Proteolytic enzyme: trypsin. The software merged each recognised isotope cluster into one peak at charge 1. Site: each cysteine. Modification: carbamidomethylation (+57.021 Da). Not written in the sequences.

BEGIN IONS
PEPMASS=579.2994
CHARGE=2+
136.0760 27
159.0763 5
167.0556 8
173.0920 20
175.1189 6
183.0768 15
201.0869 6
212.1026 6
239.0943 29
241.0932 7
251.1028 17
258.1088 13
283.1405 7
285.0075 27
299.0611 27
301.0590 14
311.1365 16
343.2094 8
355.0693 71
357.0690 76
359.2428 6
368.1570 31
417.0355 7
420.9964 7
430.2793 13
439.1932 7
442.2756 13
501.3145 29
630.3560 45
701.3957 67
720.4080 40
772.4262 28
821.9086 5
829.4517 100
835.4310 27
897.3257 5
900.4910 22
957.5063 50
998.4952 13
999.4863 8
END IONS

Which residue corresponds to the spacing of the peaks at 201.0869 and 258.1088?
Here the gap is 57.0219, a match for glycine (G) with its residue mass of 57.0215.

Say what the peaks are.
mz,ion
173.0920,a2
175.1189,y1
183.0768,b2-H2O
201.0869,b2
258.1088,b3
311.1365,b4-H2O
359.2428,y3
368.1570,b5-H2O
430.2793,y4
439.1932,b6-H2O
501.3145,y5
630.3560,y6
701.3957,y7
772.4262,y8
829.4517,y9
900.4910,y10
957.5063,y11

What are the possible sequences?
{"EAGAGAAEAALAR": "very strong, 99%"}